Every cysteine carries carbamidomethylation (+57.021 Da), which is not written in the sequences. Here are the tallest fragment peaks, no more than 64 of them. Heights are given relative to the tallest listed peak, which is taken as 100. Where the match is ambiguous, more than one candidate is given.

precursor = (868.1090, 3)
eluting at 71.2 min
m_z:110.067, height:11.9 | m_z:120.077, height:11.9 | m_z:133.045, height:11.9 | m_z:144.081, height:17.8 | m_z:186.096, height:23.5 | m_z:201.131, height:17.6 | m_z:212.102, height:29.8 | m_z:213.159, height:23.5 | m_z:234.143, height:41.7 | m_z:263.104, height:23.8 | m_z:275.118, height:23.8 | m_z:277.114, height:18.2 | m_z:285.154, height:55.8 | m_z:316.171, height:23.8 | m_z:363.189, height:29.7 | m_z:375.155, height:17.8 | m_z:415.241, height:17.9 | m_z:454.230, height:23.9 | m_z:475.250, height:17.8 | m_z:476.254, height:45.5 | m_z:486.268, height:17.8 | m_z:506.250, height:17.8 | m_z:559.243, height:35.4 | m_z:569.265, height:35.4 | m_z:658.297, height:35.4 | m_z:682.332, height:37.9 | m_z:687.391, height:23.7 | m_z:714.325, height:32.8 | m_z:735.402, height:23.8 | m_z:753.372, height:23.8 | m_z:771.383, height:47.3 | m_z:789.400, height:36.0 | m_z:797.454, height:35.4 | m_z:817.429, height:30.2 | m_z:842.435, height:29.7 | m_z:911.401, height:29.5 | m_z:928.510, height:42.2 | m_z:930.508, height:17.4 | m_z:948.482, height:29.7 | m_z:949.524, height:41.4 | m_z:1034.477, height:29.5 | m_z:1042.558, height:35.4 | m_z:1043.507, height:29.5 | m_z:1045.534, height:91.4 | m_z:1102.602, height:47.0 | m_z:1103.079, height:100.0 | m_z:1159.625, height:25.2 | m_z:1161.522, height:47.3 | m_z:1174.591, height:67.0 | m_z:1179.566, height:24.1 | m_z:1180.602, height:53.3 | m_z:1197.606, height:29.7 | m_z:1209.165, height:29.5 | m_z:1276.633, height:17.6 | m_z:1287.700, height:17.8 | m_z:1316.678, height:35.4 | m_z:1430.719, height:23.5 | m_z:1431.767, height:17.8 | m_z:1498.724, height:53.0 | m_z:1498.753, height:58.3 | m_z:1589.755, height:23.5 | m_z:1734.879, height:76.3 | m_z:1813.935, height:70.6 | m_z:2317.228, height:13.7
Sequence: VTTDTGTIPFAPNLEDINNILESK
Estimated confidence: 90%
Also possible: n/a
Modified residues: none
Elemental formula: C114H184N28O41
Explained intensity: 32%
Bond coverage: 11 of 23
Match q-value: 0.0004
Measured neutral mass: 2601.305 Da
Annotation: 201.131: b(2); 234.143: y(2); 363.189: y(3); 375.155: int(TDTG); 454.230: int(PNLE); 476.254: y(4); 658.297: b(7)-H2O; 682.332: int(PNLEDI); 771.383: b(8)-H2O; 789.400: b(8); 817.429: y(7); 930.508: y(8); 1045.534: y(9); 1174.591: y(10); 1287.700: y(11); 1498.753: y(13); 1813.935: y(16)

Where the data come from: Digest: trypsin.